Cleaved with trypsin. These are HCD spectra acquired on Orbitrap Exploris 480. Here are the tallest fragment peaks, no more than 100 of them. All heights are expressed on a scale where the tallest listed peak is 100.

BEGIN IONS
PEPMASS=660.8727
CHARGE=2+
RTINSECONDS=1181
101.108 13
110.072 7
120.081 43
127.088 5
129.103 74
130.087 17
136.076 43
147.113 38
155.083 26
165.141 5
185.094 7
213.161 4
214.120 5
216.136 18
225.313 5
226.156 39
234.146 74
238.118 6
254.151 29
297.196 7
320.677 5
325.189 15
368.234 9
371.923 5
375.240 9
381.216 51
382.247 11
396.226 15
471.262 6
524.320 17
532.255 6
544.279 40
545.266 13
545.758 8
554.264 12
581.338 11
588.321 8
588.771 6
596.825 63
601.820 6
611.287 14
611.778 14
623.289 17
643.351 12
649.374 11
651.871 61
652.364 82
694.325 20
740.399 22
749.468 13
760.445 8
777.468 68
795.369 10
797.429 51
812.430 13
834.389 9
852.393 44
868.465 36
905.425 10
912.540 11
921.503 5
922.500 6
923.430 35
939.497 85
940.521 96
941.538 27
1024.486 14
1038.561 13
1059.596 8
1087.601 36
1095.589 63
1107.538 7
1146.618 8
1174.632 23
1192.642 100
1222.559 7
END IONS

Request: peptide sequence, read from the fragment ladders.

Precursor: m/z 660.8727; charge: 2+; neutral mass: 1319.731 Da.

Starting from water plus a proton (19.018), the y series reads from the C-terminus:
y1 147.113: +128.095 = K
y2 234.146: +87.033 = S
y3 381.216: +147.070 = F
y4 544.279: +163.063 = Y
y5 643.351: +99.072 = V
y6 740.399: +97.048 = P
y7 797.429: +57.030 = G
y8 868.465: +71.036 = A
y9 939.497: +71.032 = A
y10 1038.561: +99.064 = V
y11 1095.589: +57.028 = G
y12 1192.642: +97.053 = P
From the last y ion up to MH+: 128.10 = K

Take a proton (1.007) as the start and read the b series from the N-terminus:
b2 226.156: +225.149 = a gap consistent with K + P
b? 382.247: +156.091 = a gap consistent with R, or G + V
b? 524.320: +142.073 = a mass that would fit A + A
b? 581.338: +57.018 = G
b? 777.468: +196.130 = a gap consistent with P + V
b? 940.521: +163.053 = Y
b? 1087.601: +147.080 = F
b? 1174.632: +87.031 = S
Spacing between the final b ion and MH+ minus water: 128.10 = K

Peptide matched to the spectrum: KPGVAAGPVYFSK, computed mass 1319.724 Da.

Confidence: very strong
Peak labels:
101.11 → a1
120.08 → imm F
127.09 → internal PG-CO
129.10 → y1-H2O
130.09 → y1-NH3
136.08 → imm Y
147.11 → y1
155.08 → internal PG
216.14 → y2-H2O
226.16 → b2
234.15 → y2
254.15 → b6-NH3²⁺
325.19 → internal PGVA
381.22 → y3
382.25 → b4
396.23 → internal PGVAA
524.32 → b6
544.28 → y4
581.34 → b7
596.83 → y12²⁺
643.35 → y5
651.87 → precursor-H2O²⁺
652.36 → precursor-NH3²⁺
740.40 → y6
749.47 → a9
760.45 → b9-NH3
777.47 → b9
797.43 → y7
868.47 → y8
912.54 → a10
939.50 → y9
940.52 → b10
1038.56 → y10
1087.60 → b11
1095.59 → y11
1174.63 → b12
1192.64 → y12